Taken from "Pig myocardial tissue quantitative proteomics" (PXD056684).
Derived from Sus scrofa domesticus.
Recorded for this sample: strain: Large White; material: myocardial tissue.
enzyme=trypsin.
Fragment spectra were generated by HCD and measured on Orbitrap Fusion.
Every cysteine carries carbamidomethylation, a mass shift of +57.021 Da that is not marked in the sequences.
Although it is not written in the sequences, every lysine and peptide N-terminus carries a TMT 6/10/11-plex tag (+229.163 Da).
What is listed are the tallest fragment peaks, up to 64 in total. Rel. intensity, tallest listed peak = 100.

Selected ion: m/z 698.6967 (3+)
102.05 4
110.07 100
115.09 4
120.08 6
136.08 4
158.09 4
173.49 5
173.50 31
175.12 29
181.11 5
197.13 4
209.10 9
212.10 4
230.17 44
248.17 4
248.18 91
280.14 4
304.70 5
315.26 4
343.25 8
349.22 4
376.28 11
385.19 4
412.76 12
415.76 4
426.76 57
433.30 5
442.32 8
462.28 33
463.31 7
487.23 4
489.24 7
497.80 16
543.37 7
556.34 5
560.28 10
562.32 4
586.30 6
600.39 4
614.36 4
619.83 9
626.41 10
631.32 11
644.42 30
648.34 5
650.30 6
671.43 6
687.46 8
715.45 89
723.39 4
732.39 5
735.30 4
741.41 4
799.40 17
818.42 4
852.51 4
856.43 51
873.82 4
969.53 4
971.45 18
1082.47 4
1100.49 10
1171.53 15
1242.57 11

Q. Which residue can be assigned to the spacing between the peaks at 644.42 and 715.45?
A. It works out to 71.03, which fits alanine (A) (residue mass 71.04).

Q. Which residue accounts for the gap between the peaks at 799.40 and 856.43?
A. The residue matching the gap of 57.03 is glycine (G), residue mass 57.02.

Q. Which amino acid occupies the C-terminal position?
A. Arginine, i.e. R.

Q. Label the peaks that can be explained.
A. y1+ 175.12 | y5+ 489.24 | y6+ 560.28 | y7+ 631.32 | y9+ 799.40 | y10+ 856.43 | y11+ 971.45 | y12+ 1100.49 | y13+ 1171.53 | y14+ 1242.57 | b1+ 343.25 | b2+ 442.32 | b3+ 543.37 | b4+ 644.42 | b5+ 715.45 | b6+ 852.51 | b6++ 426.76 | b7++ 462.28 | b8++ 497.80 | b9++ 562.32 | b10++ 619.83 | b11++ 648.34 | b13++ 732.39 | y1-NH3+ 158.09 | y12-H2O+ 1082.47 | b4-H2O+ 626.41 | b13-H2O++ 723.39 | a1+ 315.26 | a5+ 687.46 | int(AH-CO) 181.11 | int(AH) 209.10 | int(AHA) 280.14 | imm(E) 102.05 | imm(H) 110.07 | intact tag 230.17

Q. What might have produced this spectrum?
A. LVTTAHAAEDGPAAAAAGDR 99%

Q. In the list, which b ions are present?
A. b1, b2, b3, b4, b5, b6, b7, b8, b9, b10, b11 and b13.